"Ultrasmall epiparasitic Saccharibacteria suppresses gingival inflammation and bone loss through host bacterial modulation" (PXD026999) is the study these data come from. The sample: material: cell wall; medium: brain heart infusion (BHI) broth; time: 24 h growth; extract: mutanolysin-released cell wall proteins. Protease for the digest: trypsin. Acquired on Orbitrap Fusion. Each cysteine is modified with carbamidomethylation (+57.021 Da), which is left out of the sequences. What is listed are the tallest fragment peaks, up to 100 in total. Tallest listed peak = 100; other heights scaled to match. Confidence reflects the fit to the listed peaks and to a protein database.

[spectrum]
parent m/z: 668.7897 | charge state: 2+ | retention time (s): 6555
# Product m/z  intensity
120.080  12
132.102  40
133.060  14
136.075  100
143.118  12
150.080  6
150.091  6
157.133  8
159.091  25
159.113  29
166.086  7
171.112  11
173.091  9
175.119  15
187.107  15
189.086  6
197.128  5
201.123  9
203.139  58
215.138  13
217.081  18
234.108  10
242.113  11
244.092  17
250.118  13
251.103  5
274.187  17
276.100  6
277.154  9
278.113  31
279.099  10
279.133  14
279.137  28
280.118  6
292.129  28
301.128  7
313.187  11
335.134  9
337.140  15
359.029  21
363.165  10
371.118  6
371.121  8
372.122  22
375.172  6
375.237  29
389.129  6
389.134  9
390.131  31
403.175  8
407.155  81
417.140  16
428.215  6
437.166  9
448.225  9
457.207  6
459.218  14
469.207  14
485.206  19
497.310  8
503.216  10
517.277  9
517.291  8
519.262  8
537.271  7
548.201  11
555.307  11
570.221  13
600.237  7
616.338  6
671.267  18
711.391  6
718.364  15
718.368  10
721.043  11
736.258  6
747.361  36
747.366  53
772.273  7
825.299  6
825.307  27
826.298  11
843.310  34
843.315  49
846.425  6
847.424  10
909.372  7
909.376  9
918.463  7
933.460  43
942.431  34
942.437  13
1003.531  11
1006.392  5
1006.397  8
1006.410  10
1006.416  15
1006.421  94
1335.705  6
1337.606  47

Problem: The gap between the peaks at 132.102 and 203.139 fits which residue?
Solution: That is a gap of 71.037, so it matches alanine (A) (residue mass 71.037).

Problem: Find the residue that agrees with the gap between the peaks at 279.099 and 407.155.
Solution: gap=128.056; residue=glutamine (Q); residue mass=128.059

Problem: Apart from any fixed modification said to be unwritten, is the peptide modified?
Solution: Negative.

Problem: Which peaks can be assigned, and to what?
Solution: 132.10 is y1, 203.14 is y2, 279.10 is b2, 407.16 is b3, 570.22 is b4, 772.27 is b6, 843.32 is b7, 1006.39 is b8, 313.19 is y3-H2O, 390.13 is b3-NH3, 825.31 is b7-H2O, 826.30 is b7-NH3, 251.10 is a2, 363.17 is int AYQ, 437.17 is int YSDA, 136.08 is Imm-Y

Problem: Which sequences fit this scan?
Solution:
1. YDQYSDAYQAL (confident)